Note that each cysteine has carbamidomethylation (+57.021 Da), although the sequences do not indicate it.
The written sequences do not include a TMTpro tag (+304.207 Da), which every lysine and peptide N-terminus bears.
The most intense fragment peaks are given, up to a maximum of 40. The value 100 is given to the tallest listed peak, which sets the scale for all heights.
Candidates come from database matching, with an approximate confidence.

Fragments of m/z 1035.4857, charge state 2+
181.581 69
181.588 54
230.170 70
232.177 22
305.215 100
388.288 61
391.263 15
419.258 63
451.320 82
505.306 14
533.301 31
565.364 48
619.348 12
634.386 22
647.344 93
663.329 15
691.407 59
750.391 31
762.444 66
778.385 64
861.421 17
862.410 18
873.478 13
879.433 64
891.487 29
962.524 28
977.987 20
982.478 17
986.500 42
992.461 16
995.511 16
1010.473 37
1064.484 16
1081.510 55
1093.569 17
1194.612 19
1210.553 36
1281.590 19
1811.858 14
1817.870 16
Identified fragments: y1+ = 451.32, y2+ = 565.36, b1+ = 419.26, b2+ = 533.30, b3+ = 647.34, b4+ = 778.39, b5+ = 879.43, b6+ = 1010.47, b7+ = 1081.51, b8+ = 1210.55, b9+ = 1281.59, y3-H3PO4+ = 634.39, y4-H3PO4+ = 691.41, y5-H3PO4+ = 762.44, y6-H3PO4+ = 891.49, y7-H3PO4+ = 962.52, y8-H3PO4+ = 1093.57, y9-H3PO4+ = 1194.61, y10-H3PO4++ = 663.33, b5-H2O+ = 861.42, b5-NH3+ = 862.41, b6-H2O+ = 992.46, b7-NH3+ = 1064.48, a1+ = 391.26, a2+ = 505.31, a3+ = 619.35, a4+ = 750.39, a6+ = 982.48, parent-H3PO4++ = 986.50, tag ion = 305.22
Top hit: NNNMTMAEAGS[Phospho]NK
Reliability: 0.99
Competing matches: none close
Intensity explained: 76%
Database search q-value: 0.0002
Source protein: CSTF domain-containing protein, putative (PF3D7_0933000, Q8I0W1)
Species: Plasmodium falciparum
Neutral mass: 2068.957 Da
Residues whose order the peaks leave open: G10-S11

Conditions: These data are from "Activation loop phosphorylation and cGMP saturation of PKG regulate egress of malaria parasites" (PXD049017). Organism of origin: Plasmodium falciparum 3D7. The sample: strain: 3D7; material: schizonts; treatment: compound 2 for 2 h then washout for 15 min; extract: phosphopeptides (SMOAC TiO2 and Fe-NTA), high pH reversed-phase fraction; tmt mix: PKG-GFP control, pkg T695A and pkg T695E lines (rapamycin treated), 3 biological x 2 technical replicates; fraction: 4. The proteins were cleaved with trypsin. How were the spectra acquired? On Orbitrap Eclipse, using HCD.